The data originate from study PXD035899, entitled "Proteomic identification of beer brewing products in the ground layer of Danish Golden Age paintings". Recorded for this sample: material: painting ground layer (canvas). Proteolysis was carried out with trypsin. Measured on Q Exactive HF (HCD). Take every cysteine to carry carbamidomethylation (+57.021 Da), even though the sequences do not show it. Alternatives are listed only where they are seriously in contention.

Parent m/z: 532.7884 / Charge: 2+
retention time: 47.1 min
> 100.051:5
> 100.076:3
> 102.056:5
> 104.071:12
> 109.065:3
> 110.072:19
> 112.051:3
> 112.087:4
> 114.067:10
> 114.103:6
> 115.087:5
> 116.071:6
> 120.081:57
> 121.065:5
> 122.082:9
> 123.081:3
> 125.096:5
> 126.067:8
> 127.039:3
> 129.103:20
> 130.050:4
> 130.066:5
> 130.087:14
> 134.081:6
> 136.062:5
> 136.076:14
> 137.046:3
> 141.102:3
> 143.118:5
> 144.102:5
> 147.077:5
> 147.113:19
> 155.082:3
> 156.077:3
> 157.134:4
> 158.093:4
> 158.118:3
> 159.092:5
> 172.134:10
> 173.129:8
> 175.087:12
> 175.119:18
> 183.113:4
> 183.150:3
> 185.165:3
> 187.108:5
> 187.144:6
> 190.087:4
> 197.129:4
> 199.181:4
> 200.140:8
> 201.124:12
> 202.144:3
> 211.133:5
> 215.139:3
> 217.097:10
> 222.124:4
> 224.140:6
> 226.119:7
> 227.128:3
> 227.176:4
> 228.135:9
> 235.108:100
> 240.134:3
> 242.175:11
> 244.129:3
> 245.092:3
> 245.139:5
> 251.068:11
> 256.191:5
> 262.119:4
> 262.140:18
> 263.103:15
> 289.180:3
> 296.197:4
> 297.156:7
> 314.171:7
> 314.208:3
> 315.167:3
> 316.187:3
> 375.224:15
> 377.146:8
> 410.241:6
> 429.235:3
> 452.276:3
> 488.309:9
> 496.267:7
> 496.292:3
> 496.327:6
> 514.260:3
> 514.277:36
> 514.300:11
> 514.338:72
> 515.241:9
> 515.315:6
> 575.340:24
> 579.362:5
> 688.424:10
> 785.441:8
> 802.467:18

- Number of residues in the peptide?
  Length: 9 residues.

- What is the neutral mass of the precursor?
  The neutral mass is 1063.562 Da, from (m/z − 1.00728) × 2.

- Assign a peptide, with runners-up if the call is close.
  DFNLSLLDK [very strong]

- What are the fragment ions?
  immonium F (120.081) | y1-18 (129.103) | y1-17 (130.087) | y1 (147.113) | a2 (235.108) | y2-18 (244.129) | b2-18 (245.092) | y2 (262.140) | b2 (263.103) | internal LSL-18 (296.197) | internal NLS-18 (297.156) | internal LSL (314.208) | internal NLS (315.167) | y3 (375.224) | b3 (377.146) | internal SLLD (429.235) | y4 (488.309) | y5 (575.340) | y6 (688.424) | y7-17 (785.441) | y7 (802.467)

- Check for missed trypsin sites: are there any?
  There are none.

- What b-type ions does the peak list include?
  b2 and b3.

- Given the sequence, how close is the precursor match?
  The calculated value is m/z 532.7848, and the resulting error is +6.8 ppm.

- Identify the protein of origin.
  Pyruvate decarboxylase isozyme 2 (PDC5, P16467, Saccharomyces cerevisiae), residues 28 to 36 (shared; other genes: 2).